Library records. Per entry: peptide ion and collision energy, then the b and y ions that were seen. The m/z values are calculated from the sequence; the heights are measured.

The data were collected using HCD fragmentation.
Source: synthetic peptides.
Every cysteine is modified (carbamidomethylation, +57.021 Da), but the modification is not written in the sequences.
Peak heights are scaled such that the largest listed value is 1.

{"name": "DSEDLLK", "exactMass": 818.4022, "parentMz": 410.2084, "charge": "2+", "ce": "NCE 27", "mz_array": [147.113,203.066,260.197,332.109,352.695,373.281,447.136,488.308,560.220,617.350,704.383], "intensity_array": [0.510,0.330,0.340,0.080,0.110,0.220,0.070,0.630,0.040,1.000,0.310], "ion": ["y1","b2","y2","b3","y6^2+","y3","b4","y4","b5","y5","y6"]}

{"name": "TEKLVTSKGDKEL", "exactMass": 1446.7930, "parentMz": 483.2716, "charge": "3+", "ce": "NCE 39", "mz_array": [132.102,231.098,261.145,345.195,359.193,388.711,389.239,439.235,472.277,488.769,504.266,545.311,561.288,571.345,609.359,689.383,759.425,776.415,877.463,976.531,1089.615], "intensity_array": [1.000,0.870,0.050,0.110,0.320,0.100,0.380,0.160,0.880,0.100,0.120,0.040,0.570,0.190,0.060,0.310,0.030,0.270,0.380,0.270,0.070], "ion": ["y1","b2","y2","y6^2+","b3","y7^2+","y3","y8^2+","b4","y9^2+","y4","y10^2+","y5","b5","y11^2+","y6","b7","y7","y8","y9","y10"]}

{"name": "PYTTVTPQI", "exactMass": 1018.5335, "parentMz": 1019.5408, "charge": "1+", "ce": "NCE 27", "mz_array": [260.160,261.123,357.213,362.171,458.261,463.219,562.287,658.377,663.335,759.425,760.388,888.446], "intensity_array": [0.111,0.182,1.000,0.485,0.828,0.394,0.384,0.020,0.959,0.040,0.081,0.101], "ion": ["y2","b2","y3","b3","y4","b4","b5","y6","b6","y7","b7","b8"]}

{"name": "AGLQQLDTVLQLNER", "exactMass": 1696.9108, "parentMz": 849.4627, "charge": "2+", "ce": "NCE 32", "mz_array": [129.066,175.119,242.150,304.162,370.208,418.204,498.267,531.289,611.351,659.347,726.378,772.431,785.433,827.426,871.500,926.494,972.547,1087.574,1200.658,1328.717,1456.775], "intensity_array": [0.030,0.200,0.500,0.060,0.330,0.230,0.160,0.300,0.090,0.370,0.030,0.660,0.030,0.040,0.250,0.040,0.490,1.000,0.780,0.500,0.040], "ion": ["b2","y1","b3","y2","b4","y3","b5","y4","b6","y5","b7","y6","y13^2+","b8","y7","b9","y8","y9","y10","y11","y12"]}

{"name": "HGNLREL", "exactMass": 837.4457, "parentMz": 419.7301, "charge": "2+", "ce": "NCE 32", "mz_array": [132.102,195.088,289.662,309.131,354.183,417.246,422.215,530.330,644.373,701.394], "intensity_array": [0.050,0.140,0.030,0.040,0.040,0.030,0.040,0.050,0.160,1.000], "ion": ["y1","b2","b5^2+","b3","b6^2+","y3","b4","y4","y5","y6"]}

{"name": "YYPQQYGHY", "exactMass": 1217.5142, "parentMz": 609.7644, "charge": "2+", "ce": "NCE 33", "mz_array": [182.081,319.140,327.134,376.162,398.175,446.701,528.233,539.225,667.283,795.342,892.395,1055.458], "intensity_array": [0.040,0.220,0.090,0.200,0.020,0.860,0.030,0.260,0.210,0.170,1.000,0.020], "ion": ["y1","y2","b2","y3","y6^2+","y7^2+","y8^2+","y4","y5","y6","y7","y8"]}

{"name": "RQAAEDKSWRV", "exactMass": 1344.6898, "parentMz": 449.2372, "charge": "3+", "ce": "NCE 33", "mz_array": [178.606,214.124,274.187,285.167,338.200,356.204,395.714,427.241,443.723,460.267,531.272,536.762,547.299,556.284,671.311,675.394,790.421,799.406,919.463], "intensity_array": [0.020,0.020,0.050,0.110,0.060,0.270,0.060,0.370,0.050,0.250,0.010,0.010,1.000,0.420,0.470,0.140,0.110,0.030,0.030], "ion": ["b3^2+","b4^2+","y2","b2","y5^2+","b3","y6^2+","b4","b8^2+","y3","y9^2+","b9^2+","y4","b5","b6","y5","y6","b7","y7"]}

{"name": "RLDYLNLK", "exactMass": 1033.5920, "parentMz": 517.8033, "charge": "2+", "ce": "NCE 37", "mz_array": [147.113,260.197,270.192,374.240,385.219,548.283,650.387,661.367,765.414,775.410,878.498,888.494], "intensity_array": [0.380,0.190,0.030,0.070,0.410,0.600,0.040,0.530,0.010,1.000,0.010,0.100], "ion": ["y1","y2","b2","y3","b3","b4","y5","b5","y6","b6","y7","b7"]}